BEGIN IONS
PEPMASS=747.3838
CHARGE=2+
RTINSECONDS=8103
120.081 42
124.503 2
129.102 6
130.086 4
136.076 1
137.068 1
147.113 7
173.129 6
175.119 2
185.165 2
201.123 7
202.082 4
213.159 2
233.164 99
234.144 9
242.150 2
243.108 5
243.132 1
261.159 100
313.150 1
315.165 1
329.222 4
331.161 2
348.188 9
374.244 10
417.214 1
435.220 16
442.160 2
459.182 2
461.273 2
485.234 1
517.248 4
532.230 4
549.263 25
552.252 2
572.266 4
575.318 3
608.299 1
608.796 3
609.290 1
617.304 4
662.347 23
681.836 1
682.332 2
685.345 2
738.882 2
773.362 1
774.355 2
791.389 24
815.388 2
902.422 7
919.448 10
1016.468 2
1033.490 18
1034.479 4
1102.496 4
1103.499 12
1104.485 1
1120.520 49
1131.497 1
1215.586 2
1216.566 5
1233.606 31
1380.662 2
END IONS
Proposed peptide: IFLSNQELNSNSK
P(correct): 99%
PTMs: none | Mass error: +0.6 ppm | Share of listed intensity explained: 92% | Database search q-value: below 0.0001 | Precursor neutral mass: 1492.753 Da
Peak labels: 261.159 (b2), 233.164 (a2), 1120.520 (y10), 120.081 (imm. F), 1233.606 (y11), 549.263 (y5), 791.389 (y7), 662.347 (y6), 1033.490 (y9), 435.220 (y4), 1103.499 (y10-NH3), 374.244 (b3), 919.448 (y8), 234.144 (y2), 348.188 (y3), 147.113 (y1), 902.422 (y8-NH3), 201.123 (int. LS), 129.102 (y1-H2O), 173.129 (int. LS-CO), 243.108 (int. NQ), 517.248 (y9++), 130.086 (y1-NH3), 617.304 (y11++), 202.082 (int. SN), 575.318 (b5), 608.796 (y11-NH3++), 1215.586 (y11-H2O), 1016.468 (y9-NH3), 774.355 (y7-NH3), 1380.662 (y12), 331.161 (y3-NH3), 815.388 (b7-NH3), 459.182 (int. SNQE), 682.332 (y12-NH3++), 552.252 (y10-NH3++), 461.273 (b4), 608.299 (y11-H2O++), 243.132 (int. EL), 315.165 (int. LSN), 485.234 (int. NQEL), 681.836 (y12-H2O++)

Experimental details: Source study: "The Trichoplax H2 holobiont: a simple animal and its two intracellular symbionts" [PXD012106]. Taxonomy: Trichoplax sp. H2. Sample conditions: material: whole animals. Peptides were generated by digestion with trypsin. Instrument: Q Exactive; fragmentation: HCD.